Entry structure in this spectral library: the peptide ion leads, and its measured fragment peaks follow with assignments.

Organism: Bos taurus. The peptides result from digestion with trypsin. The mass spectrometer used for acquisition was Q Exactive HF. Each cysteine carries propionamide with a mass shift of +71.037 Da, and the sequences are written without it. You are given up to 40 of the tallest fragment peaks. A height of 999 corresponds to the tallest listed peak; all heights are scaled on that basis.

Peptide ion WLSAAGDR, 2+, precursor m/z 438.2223
* 689.355   157 (y7)
* 580.283   144
* 579.279   131
* 576.272   652 (y6)
* 489.241   158 (y5)
* 448.217   94
* 429.707   56 (parent-NH3^2)
* 420.705   65
* 300.170   70 (b2)
* 283.142   60
* 272.175   483 (a2)
* 268.152   168
* 267.149   148
* 255.149   232
* 212.968   117
* 201.123   54
* 200.143   149
* 175.119   323 (y1)
* 173.128   74
* 170.060   193
* 159.091   330 (imm(W))
* 159.077   51
* 157.133   87
* 147.113   180
* 136.075   83
* 132.081   57
* 130.086   106
* 130.065   97
* 129.102   238
* 120.081   999
* 110.071   92
* 102.055   54
* 101.071   76
* 88.040   85 (imm(D))
* 87.056   121
* 86.097   735 (imm(L/I))
* 84.081   218
* 84.045   73
* 72.081   210
* 70.066   311
ID confidence: 0.99